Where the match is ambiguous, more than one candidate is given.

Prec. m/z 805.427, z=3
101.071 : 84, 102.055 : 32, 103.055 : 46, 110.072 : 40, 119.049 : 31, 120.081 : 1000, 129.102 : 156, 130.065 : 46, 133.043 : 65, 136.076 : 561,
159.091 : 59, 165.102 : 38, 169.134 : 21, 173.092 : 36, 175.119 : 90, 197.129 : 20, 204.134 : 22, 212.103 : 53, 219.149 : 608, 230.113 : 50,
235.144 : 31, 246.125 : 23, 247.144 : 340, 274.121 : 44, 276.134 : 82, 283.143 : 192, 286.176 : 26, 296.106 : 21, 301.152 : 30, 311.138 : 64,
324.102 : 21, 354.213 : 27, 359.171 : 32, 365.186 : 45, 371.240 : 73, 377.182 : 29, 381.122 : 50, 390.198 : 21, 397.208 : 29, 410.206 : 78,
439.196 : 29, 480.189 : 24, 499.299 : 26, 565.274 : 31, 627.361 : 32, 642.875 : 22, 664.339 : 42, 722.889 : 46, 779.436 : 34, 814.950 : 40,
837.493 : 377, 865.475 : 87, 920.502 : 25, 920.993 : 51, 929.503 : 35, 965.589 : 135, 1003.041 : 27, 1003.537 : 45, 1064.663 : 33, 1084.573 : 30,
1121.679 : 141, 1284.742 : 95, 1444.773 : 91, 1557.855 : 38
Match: FVYFQTALC[Carbamidomethyl]YGVKPIQQPVR - high
Molecular formula: C114H172N28O28S
Explained intensity: 89%
Bond coverage: 16 of 19
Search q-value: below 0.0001
Protein match: NAD(P)H-binding protein, PF13460 family (L490_4995, A0ABR4RFM6)
Protein positions: 112-131
Precursor neutral mass: 2413.259 Da
Order taken from the database: F1-V2, P14-I15, P18-V19
Fragment annotation: 175.119 y1; 371.240 y3; 499.299 y4; 627.361 y5; 837.493 y7; 965.589 y8; 1064.663 y9; 1121.679 y10; 1284.742 y11; 642.875 y11²⁺; 1444.773 y12; 722.889 y12²⁺; 1557.855 y13; 779.436 y13²⁺; 814.950 y14²⁺; 865.475 y15²⁺; 929.503 y16²⁺; 1003.041 y17²⁺; 1084.573 y18²⁺; 247.144 b2; 410.206 b3; 354.213 y3-NH3; 920.502 y16-H2O²⁺; 920.993 y16-NH3²⁺; 219.149 a2; 169.134 int PV-CO; 173.092 int TA; 197.129 int PV; 212.103 int QT-H2O; 230.113 int QT; 246.125 int LC[Carbamidomethyl]-CO; 274.121 int LC[Carbamidomethyl]; 276.134 int FQ; 283.143 int YF-CO; 286.176 int TAL; 296.106 int C[Carbamidomethyl]Y-CO; 301.152 int QTA; 311.138 int YF; 324.102 int C[Carbamidomethyl]Y; 359.171 int FQT-H2O; 377.182 int FQT; 381.122 int C[Carbamidomethyl]YG; 439.196 int YFQ; 480.189 int C[Carbamidomethyl]YGV; 101.071 imm Q; 120.081 imm F; 133.043 imm C(cam); 136.076 imm Y; 1003.537 y17²⁺ 13C

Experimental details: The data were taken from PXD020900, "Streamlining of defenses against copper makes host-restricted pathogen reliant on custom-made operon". The sample was obtained from Bordetella bronchiseptica. Experimental condition: material: cells; medium: Stainer-Scholte medium. The protease here was trypsin. What were the spectra measured on? Q Exactive.